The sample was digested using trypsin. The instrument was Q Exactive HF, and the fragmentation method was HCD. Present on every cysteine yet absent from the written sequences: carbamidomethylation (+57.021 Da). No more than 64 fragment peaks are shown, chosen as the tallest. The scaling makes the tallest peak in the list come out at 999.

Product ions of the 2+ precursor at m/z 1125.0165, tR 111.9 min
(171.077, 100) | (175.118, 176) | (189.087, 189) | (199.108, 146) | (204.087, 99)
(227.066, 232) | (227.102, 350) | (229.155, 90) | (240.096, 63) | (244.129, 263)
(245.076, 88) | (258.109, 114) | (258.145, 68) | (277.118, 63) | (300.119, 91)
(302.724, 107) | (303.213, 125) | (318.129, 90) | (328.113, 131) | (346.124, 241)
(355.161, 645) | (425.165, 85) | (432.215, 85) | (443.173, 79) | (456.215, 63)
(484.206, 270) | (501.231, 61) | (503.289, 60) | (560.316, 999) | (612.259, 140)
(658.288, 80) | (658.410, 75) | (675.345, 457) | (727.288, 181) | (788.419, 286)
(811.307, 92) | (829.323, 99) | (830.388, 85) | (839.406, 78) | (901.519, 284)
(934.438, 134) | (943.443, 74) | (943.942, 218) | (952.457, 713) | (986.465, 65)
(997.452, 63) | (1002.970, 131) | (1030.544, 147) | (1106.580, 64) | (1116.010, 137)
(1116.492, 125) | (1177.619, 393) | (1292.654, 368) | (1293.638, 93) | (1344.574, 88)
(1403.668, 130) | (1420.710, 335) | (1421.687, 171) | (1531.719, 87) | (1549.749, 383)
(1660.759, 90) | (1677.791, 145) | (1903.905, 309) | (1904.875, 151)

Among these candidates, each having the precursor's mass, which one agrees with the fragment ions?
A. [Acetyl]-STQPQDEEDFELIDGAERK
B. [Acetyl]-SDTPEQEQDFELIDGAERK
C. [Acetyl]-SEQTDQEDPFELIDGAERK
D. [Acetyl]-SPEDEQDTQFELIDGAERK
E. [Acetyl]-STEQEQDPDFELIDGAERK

Best fit: B
The b and y ion matches total 11 for A, 20 for B, 8 for C, 9 for D and 9 for E.

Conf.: high, 99%
Ions assigned: int TP = 199.11, b2-18 = 227.07, int PE = 227.10, int EQ-18 = 240.10, b2 = 245.08, int EQ = 258.11, int FE = 277.12, y2 = 303.21, a3 = 318.13, b3-18 = 328.11, b3 = 346.12, int PEQ = 355.16, b4-18 = 425.17, b4 = 443.17, int PEQE = 484.21, y4 = 503.29, y5 = 560.32, int PEQEQ = 612.26, y6 = 675.35, int PEQEQD = 727.29, y7 = 788.42, b7-18 = 811.31, b7 = 829.32, y14-18^2+ = 830.39, y14^2+ = 839.41, y8 = 901.52, y16-18^2+ = 943.44, y16-17^2+ = 943.94, y16^2+ = 952.46, y17^2+ = 1002.97, y9 = 1030.54, precursor-18^2+ = 1116.01, precursor-17^2+ = 1116.49, y10 = 1177.62, y11 = 1292.65, y12-17 = 1403.67, y12 = 1420.71, y13-18 = 1531.72, y13 = 1549.75, y14-17 = 1660.76, y14 = 1677.79, y16 = 1903.91